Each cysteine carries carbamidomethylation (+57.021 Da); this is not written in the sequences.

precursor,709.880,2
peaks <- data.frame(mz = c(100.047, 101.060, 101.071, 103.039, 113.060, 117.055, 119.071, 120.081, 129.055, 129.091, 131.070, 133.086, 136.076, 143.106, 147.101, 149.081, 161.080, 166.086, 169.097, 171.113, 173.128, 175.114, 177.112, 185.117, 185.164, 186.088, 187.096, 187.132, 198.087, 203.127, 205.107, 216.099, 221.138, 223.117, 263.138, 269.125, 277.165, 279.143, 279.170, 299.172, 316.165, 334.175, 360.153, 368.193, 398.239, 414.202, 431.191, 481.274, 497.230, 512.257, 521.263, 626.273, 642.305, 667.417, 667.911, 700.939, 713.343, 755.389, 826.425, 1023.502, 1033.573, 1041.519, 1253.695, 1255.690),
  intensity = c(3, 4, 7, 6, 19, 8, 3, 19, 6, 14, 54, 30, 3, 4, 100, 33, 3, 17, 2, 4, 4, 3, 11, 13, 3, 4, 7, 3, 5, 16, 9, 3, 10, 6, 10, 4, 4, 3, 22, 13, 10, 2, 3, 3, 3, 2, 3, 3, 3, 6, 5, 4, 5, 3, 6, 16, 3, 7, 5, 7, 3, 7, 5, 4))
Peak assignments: 166.086 (y1+) | 279.170 (y2+) | 171.113 (b2+) | 299.172 (b3+) | 398.239 (b4+) | 642.305 (b6+) | 755.389 (b7+) | 826.425 (b8+) | 1041.519 (b10+) | 1023.502 (b10-H2O+) | 101.071 (imm(Q)) | 120.081 (imm(F))
Proposed sequence: LGQVEDIANTVLF
Confidence: confident, 99%
Other candidates: none close
Bond coverage: 9 of 12
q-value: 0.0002
Residues whose order the peaks leave open: L1-G2, E5-D6, N9-T10

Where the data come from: Enzymatic digestion was performed using trypsin. The measurements used Q Exactive HF as the mass spectrometer and HCD for fragmentation.